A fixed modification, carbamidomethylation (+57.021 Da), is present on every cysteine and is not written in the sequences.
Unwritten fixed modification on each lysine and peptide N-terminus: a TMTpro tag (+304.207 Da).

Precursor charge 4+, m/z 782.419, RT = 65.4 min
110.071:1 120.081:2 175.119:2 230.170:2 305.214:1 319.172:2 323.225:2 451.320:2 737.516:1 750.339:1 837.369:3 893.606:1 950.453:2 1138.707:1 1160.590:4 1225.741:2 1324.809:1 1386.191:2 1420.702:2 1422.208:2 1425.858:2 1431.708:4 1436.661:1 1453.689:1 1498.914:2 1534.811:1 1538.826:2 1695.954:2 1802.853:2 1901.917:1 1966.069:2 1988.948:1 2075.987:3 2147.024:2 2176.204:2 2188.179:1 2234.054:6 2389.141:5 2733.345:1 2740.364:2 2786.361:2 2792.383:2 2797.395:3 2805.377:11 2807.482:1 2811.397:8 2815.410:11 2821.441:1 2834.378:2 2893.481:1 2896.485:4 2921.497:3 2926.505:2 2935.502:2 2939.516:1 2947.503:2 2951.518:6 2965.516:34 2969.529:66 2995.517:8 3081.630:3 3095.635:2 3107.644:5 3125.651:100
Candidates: unassigned

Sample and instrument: The sample was prepared from Rattus norvegicus. Experimental condition: material: hippocampus; time: young adult (8 weeks old at start); tmt mix: ethanol gavage and water gavage rats; fraction: 14. Digest: trypsin. Instrument for these spectra: Q Exactive HF.